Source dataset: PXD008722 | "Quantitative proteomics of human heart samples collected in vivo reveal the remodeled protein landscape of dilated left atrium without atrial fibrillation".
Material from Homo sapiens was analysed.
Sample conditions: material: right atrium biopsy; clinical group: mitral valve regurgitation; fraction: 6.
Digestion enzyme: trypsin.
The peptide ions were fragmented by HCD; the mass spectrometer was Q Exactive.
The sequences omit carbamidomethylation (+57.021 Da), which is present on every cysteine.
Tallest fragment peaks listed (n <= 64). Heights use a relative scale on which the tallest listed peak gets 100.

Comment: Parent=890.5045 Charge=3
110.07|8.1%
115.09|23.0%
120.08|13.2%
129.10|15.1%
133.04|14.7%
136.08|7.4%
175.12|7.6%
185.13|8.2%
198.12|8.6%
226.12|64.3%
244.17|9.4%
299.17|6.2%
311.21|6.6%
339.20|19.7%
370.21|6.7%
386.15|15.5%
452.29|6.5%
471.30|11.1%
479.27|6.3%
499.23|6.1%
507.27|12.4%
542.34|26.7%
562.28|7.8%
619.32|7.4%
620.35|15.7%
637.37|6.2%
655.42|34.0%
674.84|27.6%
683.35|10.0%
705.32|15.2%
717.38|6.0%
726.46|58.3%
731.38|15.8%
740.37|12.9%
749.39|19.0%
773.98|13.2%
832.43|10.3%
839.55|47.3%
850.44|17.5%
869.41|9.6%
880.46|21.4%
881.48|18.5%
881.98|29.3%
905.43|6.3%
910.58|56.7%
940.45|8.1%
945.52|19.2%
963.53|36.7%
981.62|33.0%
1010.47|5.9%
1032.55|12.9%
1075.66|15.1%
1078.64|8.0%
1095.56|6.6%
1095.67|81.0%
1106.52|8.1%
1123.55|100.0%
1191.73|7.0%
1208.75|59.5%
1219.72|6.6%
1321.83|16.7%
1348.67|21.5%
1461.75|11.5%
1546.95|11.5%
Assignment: IAANHLETLCPQIINAALALAARPK
Probability: 99%
Monoisotopic mass: 2668.4847 Da
Precursor error: +2.6 ppm
Explained intensity: 81%
Bond coverage: 19 of 24
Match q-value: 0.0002
Protein: Catenin alpha-3 (CTNNA3, Q9UI47)
Protein positions: 447-471
Species: Homo sapiens
Fragment matches: y2 +PK (244.17) | y4 +AR (471.30) | y5 +A (542.34) | y6 +L (655.42) | y7 +A (726.46) | y8 +L (839.55) | y9 +A (910.58) | y10 +A (981.62) | y11 +N (1095.67) | y12 +I (1208.75) | y13 +I (1321.83) | y15 +PQ (1546.95) | y15^2 (773.98) | b2 +IA (185.13) | b4 +AN (370.21) | b5 +H (507.27) | b6 +L (620.35) | b7 +E (749.39) | b8 +T (850.44) | b9 +L (963.53) | b10 +C (1123.55) | b10^2 (562.28) | b12 +PQ (1348.67) | b12^2 (674.84) | b13 +I (1461.75) | b13^2 (731.38) | b16^2 +INA (880.46) | y1-H2O (129.10) | y11-NH3 (1078.64) | b8-H2O (832.43) | b9-H2O (945.52) | a5 (479.27) | a10 (1095.56) | int(PQ-CO) (198.12) | int(PQ) (226.12) | int(INA) (299.17) | int(PQI) (339.20) | int(CPQ) (386.15) | int(PQII) (452.29) | int(LCPQ) (499.23) | int(PQIINA) (637.37) | imm H (110.07) | imm C(cam) (133.04)